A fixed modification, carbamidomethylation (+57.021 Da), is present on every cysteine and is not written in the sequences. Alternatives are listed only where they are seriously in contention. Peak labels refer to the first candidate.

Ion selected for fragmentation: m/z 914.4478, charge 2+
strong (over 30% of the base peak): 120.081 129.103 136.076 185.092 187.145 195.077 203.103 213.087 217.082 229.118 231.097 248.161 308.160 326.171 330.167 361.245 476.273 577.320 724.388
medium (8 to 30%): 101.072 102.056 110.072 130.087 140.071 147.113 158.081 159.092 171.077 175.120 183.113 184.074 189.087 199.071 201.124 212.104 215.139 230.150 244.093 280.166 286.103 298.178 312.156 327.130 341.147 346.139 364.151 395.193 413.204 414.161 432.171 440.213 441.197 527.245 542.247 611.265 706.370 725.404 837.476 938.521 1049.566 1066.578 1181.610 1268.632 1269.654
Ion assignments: 147.113 y1, 248.161 y2, 361.245 y3, 476.273 y4, 577.320 y5, 724.388 y6, 837.476 y7, 938.521 y8, 1066.578 y9, 1181.610 y10, 1268.632 y11, 231.097 b2, 129.103 y1-18, 130.087 y1-17, 230.150 y2-18, 213.087 b2-18, 326.171 b3-18, 441.197 b4-18, 542.247 b5-18, 102.056 a1, 203.103 a2, 171.077 int(TS-18), 187.145 int(TI-28), 189.087 int(TS), 199.071 int(DT-18), 201.124 int(ID-28), 215.139 int(TI), 217.082 int(DT), 229.118 int(ID), 244.093 int(DQ), 312.156 int(TID-18), 330.167 int(TID), 346.139 int(FTD-18), 364.151 int(FTD), 432.171 int(TSDQ), 101.072 imm. Q, 120.081 imm. F
Top hit: ETIDTSDQTIFTDLTK
P(correct): 99%
Modifications: none | Molecular formula: C78H126N18O32 | Calculated monoisotopic mass: 1826.8786 Da | Precursor mass error: +1.4 ppm | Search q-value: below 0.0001 | Protein match: cysteine--tRNA ligase (NCU05642, Q7S618) | Taxon: Neurospora crassa

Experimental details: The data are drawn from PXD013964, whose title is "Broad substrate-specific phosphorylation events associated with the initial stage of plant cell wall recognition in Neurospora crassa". Organism(s): Neurospora crassa. Enzyme: trypsin. Acquired on Q Exactive.